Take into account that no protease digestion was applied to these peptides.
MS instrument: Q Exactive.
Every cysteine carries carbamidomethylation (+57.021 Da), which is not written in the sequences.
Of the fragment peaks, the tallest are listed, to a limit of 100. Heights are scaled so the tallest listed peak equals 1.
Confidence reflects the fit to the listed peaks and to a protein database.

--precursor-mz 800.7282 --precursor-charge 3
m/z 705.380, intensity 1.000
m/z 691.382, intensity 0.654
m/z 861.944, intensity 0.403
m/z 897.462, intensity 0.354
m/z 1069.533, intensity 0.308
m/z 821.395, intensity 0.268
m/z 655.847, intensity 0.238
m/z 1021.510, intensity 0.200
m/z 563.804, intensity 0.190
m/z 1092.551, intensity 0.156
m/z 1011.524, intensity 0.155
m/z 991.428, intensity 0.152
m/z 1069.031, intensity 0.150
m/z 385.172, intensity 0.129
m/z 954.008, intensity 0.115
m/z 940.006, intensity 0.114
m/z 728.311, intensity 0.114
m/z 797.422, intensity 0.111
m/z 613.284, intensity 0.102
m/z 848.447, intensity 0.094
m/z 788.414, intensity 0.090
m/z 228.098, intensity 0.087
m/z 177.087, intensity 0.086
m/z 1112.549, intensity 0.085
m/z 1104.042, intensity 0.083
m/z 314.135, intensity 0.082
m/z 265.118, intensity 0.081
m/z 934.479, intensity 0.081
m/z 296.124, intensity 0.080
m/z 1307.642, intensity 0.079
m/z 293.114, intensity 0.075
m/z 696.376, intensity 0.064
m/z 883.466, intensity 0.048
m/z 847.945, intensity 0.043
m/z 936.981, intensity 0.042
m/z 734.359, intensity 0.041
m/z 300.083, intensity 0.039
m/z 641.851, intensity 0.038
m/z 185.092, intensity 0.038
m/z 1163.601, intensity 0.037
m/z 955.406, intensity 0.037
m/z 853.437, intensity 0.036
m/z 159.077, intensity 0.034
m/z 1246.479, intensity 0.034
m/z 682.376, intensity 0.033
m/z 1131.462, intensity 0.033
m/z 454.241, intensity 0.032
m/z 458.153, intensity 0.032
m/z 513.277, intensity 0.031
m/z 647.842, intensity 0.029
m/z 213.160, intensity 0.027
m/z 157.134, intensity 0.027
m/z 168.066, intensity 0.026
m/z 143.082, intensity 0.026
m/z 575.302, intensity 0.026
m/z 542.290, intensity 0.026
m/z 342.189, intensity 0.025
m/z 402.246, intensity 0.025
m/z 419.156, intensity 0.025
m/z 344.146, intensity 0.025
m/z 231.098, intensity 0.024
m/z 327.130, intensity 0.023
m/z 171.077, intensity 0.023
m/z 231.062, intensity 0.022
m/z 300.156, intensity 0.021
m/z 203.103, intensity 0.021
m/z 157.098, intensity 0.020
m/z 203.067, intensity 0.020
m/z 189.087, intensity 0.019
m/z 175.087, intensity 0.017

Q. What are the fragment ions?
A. y2 +TG = 177.087 | y10 = 991.428 | b4 = 454.241 | b9(2+) = 513.277 | b10(2+) +T = 563.804 | b12(2+) +PS = 655.847 | b13(2+) +V = 705.380 | b15(2+) +PS = 797.422 | b16(2+) +E = 861.944 | b17(2+) +A = 897.462 | b18(2+) +L = 954.008 | b19(2+) +D = 1011.524 | b20(2+) +D = 1069.031 | b21(2+) +S = 1112.549 | y2-H2O = 159.077 | b13-H2O(2+) = 696.376 | b15-H2O(2+) = 788.414 | b16-NH3(2+) = 853.437 | b21-NH3(2+) = 1104.042 | int. PS-CO = 157.098 | int. ST-H2O = 171.077 | int. PS = 185.092 | int. ST = 189.087 | int. DS = 203.067 | int. ET-CO = 203.103 | int. DD = 231.062 | int. ET = 231.098 | int. PSE-H2O = 296.124 | int. ALD = 300.156 | int. PSE = 314.135 | int. LDD = 344.146 | int. PSEA = 385.172 | int. PSEALD = 613.284 | b20(2+) M+1 = 1069.533

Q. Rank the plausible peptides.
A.
1. RAPETRSQVTPSVPSEALDDSTG (confidence 99%)

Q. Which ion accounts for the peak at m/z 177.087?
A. The ion y2 gives the peak at m/z 177.087; it corresponds to the last 2 residues (TG), charge 1+.